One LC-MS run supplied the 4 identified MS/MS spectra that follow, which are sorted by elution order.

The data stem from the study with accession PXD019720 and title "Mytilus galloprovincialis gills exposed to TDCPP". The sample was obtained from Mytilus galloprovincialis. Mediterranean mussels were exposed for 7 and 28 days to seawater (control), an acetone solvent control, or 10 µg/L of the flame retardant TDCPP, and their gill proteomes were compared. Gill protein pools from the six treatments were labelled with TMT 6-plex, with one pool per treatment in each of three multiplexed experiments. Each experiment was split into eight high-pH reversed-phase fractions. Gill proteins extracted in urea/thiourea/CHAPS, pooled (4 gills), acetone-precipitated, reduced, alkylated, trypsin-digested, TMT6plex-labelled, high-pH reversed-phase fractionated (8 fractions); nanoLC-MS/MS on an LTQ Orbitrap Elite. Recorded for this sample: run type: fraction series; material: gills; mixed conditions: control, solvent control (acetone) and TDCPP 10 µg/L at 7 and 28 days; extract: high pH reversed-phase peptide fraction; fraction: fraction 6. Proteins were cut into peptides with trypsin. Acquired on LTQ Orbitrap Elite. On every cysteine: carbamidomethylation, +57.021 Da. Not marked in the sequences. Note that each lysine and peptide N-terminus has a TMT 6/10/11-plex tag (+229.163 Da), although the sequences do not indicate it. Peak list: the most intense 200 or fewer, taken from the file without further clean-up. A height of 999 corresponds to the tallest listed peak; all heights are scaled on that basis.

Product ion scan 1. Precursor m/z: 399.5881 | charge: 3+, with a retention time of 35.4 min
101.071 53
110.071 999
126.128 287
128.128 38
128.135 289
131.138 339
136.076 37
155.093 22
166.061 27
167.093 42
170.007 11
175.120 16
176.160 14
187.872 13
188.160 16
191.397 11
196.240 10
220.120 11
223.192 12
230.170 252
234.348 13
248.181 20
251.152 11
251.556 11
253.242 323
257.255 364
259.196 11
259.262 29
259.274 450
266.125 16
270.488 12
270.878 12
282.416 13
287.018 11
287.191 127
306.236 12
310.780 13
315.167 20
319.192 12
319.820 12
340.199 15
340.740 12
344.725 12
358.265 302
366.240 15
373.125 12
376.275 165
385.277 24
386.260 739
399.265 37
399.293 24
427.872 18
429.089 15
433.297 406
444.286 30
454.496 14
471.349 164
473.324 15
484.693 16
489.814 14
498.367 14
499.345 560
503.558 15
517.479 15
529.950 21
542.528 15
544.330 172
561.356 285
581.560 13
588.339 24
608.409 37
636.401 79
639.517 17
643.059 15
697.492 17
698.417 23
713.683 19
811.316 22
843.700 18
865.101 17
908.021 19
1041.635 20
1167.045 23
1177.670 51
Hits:
#1 GVIHQGK	99%
Formula: C48[13C]8H95N13[15N]2O13
Residues whose order the peaks leave open: none
What each peak is: 110.071: H immonium, 386.260: b2, 499.345: b3, 433.297: y2, 131.138: reporter ion, 358.265: a2, 128.135: reporter ion, 126.128: reporter ion, 561.356: y3, 230.170: cleaved tag, 544.330: y3-NH3, 376.275: y1, 471.349: a3, 287.191: b1, 636.401: b4, 101.071: Q immonium, 128.128: reporter ion, 608.409: a4, 698.417: y4, 266.125: int. HQ, 259.196: a1, 251.152: int. IH

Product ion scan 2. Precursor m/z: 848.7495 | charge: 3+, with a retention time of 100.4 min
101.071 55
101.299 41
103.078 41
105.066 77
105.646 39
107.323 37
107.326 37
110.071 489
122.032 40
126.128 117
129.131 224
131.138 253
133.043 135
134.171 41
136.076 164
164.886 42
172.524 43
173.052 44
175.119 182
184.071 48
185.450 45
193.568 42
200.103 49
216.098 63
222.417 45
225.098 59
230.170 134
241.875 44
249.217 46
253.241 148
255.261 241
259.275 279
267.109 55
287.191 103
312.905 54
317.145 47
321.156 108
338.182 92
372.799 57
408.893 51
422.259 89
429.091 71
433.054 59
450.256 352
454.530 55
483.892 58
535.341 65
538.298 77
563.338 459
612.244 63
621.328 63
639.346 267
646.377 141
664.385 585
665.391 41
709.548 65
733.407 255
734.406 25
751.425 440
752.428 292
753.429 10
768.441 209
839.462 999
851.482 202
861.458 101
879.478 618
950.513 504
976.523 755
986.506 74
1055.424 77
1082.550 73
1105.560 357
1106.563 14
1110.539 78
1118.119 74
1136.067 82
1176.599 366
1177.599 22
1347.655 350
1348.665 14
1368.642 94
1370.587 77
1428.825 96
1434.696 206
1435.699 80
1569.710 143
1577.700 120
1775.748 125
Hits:
#1 GYITSQACSGNAEHSLTTVYR	99%
Formula: C105[13C]4H171N30[15N]O37S
Residues whose order the peaks leave open: G10-N11, S15-L16, T18-V19
What each peak is: 839.462: y7, 976.523: y8, 879.478: b6, 664.385: b4, 950.513: b7, 110.071: H immonium, 563.338: b3, 751.425: b5, 1176.599: y10, 1105.560: y9, 450.256: b2, 1347.655: y12, 752.428: b5 13C, 639.346: y5, 733.407: b5-H2O, 131.138: reporter ion, 129.131: reporter ion, 1434.696: y13, 851.482: a6, 175.119: y1, 136.076: Y immonium, 646.377: b4-H2O, 133.043: C(cam) immonium, 230.170: cleaved tag, 1577.700: y14-NH3, 126.128: reporter ion, 321.156: y2-NH3, 287.191: b1, 861.458: b6-H2O, 1368.642: b11, 338.182: y2, 422.259: a2, 1435.699: y13 13C, 1110.539: b8, 538.298: y4, 1082.550: a8, 535.341: a3, 216.098: int. SQ, 225.098: int. HS, 101.071: Q immonium, 267.109: int. EH, 200.103: int. QA, 317.145: int. TSQ, 665.391: b4 13C, 734.406: b5-H2O 13C, 1177.599: y10 13C, 1106.563: y9 13C, 1348.665: y12 13C, 753.429: b5 13C2

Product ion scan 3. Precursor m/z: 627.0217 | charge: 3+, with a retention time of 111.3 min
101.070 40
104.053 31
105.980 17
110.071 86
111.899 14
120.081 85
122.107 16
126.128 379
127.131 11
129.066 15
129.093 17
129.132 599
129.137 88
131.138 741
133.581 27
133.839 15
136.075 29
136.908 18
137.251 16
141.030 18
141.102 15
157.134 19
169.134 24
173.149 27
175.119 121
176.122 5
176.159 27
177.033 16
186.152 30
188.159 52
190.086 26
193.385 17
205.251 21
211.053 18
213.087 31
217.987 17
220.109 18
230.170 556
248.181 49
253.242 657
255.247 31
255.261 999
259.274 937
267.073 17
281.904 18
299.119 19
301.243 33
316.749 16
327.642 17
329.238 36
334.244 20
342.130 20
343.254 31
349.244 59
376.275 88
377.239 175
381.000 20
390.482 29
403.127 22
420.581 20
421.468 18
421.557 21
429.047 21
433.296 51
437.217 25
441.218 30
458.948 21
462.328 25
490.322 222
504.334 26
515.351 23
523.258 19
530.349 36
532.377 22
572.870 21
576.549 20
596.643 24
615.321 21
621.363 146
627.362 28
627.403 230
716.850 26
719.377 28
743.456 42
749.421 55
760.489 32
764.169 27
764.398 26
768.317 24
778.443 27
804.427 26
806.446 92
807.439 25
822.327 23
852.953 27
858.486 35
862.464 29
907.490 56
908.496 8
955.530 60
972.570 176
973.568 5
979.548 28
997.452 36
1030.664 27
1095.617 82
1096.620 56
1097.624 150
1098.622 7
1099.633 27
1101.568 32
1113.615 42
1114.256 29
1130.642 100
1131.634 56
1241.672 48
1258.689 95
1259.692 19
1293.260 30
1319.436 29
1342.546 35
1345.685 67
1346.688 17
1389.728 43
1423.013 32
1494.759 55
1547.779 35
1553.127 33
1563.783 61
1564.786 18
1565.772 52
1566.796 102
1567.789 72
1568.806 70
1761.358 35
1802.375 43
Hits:
#1 FLMQGTPDEVKR	99%
Formula: C78[13C]8H141N19[15N]2O23S
Residues whose order the peaks leave open: P7-D8, E9-V10
What each peak is: 131.138: reporter ion, 129.132: reporter ion, 230.170: cleaved tag, 126.128: reporter ion, 490.322: b2, 972.570: y6, 377.239: b1, 621.363: b3, 175.119: y1, 1130.642: y8, 1258.689: y9, 806.446: b5, 129.137: reporter ion, 120.081: F immonium, 349.244: a1, 907.490: b6, 749.421: b4, 1241.672: y9-NH3, 1389.728: y10, 1113.615: y8-NH3, 743.456: y4-NH3, 101.070: Q immonium, 858.486: y5-NH3, 1101.568: b8-H2O, 760.489: y4, 104.053: M immonium, 778.443: a5, 462.328: a2, 515.351: y2-NH3, 532.377: y2, 342.130: int. PDE, 1259.692: y9 13C, 127.131: reporter ion, 908.496: b6 13C, 176.122: y1 13C, 973.568: y6 13C

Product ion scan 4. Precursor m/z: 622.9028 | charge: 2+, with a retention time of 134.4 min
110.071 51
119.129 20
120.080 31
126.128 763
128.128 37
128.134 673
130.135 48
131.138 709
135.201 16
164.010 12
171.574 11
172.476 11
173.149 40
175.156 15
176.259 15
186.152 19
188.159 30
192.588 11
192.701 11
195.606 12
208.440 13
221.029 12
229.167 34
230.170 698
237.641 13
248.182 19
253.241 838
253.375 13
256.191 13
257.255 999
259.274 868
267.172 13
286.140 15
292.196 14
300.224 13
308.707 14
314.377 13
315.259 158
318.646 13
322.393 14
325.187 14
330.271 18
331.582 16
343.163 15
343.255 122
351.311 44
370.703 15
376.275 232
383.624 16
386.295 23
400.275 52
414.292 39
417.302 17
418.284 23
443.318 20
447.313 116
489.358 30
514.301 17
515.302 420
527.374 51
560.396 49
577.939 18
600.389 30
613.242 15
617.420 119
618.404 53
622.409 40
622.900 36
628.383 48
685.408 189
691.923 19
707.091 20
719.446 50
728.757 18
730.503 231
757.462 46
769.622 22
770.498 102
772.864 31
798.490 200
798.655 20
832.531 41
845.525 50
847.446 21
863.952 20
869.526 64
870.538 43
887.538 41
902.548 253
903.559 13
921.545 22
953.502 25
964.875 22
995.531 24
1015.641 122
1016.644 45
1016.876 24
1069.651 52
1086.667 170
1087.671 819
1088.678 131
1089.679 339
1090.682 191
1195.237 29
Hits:
#1 LGDLGLAK	98%
Formula: C51[13C]8H103N11[15N]2O15
Residues whose order the peaks leave open: none
What each peak is: 126.128: reporter ion, 131.138: reporter ion, 230.170: cleaved tag, 128.134: reporter ion, 515.302: b3, 902.548: y7, 376.275: y1, 730.503: y5, 798.490: b6, 685.408: b5, 315.259: a1, 343.255: b1, 617.420: y4, 447.313: y2, 770.498: a6, 869.526: b7, 400.275: b2, 845.525: y6, 560.396: y3, 130.135: reporter ion, 628.383: b4, 128.128: reporter ion, 622.900: precursor^2, 600.389: y4-NH3, 286.140: int. GDL, 343.163: int. GDLG, 903.559: y7 13C